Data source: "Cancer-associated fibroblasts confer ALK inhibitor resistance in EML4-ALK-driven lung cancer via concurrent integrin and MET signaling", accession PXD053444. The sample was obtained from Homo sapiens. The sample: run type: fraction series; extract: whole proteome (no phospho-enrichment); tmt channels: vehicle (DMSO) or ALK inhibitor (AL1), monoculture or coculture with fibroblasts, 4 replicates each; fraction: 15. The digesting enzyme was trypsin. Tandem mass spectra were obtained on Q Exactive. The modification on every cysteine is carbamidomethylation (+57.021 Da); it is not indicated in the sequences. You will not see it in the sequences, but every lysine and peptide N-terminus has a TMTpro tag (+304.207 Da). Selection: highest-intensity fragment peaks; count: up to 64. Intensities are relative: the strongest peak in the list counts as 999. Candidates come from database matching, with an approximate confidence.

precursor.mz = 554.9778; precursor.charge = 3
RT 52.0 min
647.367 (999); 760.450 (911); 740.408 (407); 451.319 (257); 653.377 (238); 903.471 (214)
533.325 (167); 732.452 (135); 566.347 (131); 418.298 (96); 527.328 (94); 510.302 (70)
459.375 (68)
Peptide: LDNIYSSDK - very high
Elemental formula: C61[13C]14H121N13[15N]4O24; Error: -0.3 ppm; Explained intensity: 94%; Cleavages seen: 8 of 8; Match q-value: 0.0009; Protein: Apolipoprotein B-100 (APOB, P04114); Taxon: Homo sapiens; Observed mass: 1661.912 Da; Order taken from the database: none
Peak identities: y(1) 451.319, y(2) 566.347, y(3) 653.377, y(4) 740.408, y(5) 903.471, b(1) 418.298, b(2) 533.325, b(3) 647.367, b(4) 760.450, a(4) 732.452